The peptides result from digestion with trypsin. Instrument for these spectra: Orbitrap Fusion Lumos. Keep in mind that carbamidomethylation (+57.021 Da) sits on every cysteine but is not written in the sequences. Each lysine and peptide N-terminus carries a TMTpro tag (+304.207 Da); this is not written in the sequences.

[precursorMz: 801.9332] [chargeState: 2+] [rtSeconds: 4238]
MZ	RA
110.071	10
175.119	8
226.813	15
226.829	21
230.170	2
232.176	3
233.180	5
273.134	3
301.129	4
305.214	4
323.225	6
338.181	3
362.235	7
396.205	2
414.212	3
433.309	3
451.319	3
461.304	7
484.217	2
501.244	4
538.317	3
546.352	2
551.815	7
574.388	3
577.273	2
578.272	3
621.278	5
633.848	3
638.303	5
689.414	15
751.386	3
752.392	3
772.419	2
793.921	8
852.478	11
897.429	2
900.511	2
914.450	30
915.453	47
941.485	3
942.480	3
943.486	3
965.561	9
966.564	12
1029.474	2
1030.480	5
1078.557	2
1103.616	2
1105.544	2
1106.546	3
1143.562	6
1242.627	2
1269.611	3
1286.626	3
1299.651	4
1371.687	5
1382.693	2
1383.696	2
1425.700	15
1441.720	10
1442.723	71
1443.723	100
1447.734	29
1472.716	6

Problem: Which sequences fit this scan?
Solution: GVIDYLHYYR
Est. probability: 99%
Other contenders: none found

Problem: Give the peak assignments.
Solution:
* 914.450 = y(6)
* 689.414 = b(4)
* 852.478 = b(5)
* 110.071 = immonium H
* 965.561 = b(6)
* 175.119 = y(1)
* 461.304 = b(2)
* 551.815 = b(7)++
* 362.235 = b(1)
* 621.278 = y(4)-NH3
* 638.303 = y(4)
* 305.214 = cleaved tag
* 501.244 = y(3)
* 414.212 = YLH internal
* 433.309 = a(2)
* 338.181 = y(2)
* 574.388 = b(3)
* 751.386 = y(5)
* 897.429 = y(6)-NH3
* 1029.474 = y(7)
* 577.273 = YLHY internal
* 484.217 = y(3)-NH3

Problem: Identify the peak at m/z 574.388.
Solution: The peak at m/z 574.388 belongs to b(3), i.e. the first 3 residues (GVI), charge 1+.